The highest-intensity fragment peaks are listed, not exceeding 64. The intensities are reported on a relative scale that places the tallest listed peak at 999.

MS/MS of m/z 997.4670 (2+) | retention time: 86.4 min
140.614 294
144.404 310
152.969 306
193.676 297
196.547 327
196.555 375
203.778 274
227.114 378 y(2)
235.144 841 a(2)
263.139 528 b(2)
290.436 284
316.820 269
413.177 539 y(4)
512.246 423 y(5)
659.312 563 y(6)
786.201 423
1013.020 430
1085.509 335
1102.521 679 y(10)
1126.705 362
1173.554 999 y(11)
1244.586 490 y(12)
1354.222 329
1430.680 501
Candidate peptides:
1) YVSSGAGGAAAQDSLFVADHA	very likely
Modifications: none
Elemental formula: C86H128N24O31
Calculated monoisotopic mass: 1992.9177 Da
Precursor error: +0.9 ppm
Backbone bonds with an ion: 8 of 20
Organism: Sparus aurata
Measured neutral mass: 1992.919 Da
Termini: one end was not made by the enzyme
Residues the ladder does not order: Y1-V2, S3-A9, Q12-L15, A18-D19, H20-A21

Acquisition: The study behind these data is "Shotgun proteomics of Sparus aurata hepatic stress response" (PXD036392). This sample is of Sparus aurata origin. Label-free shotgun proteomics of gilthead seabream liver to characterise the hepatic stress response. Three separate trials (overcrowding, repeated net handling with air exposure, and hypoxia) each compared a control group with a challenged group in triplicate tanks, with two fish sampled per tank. Recorded for this sample: material: liver; trial: hypoxia; time: 48 h. Cleaved with trypsin. Instrument of acquisition: Q Exactive.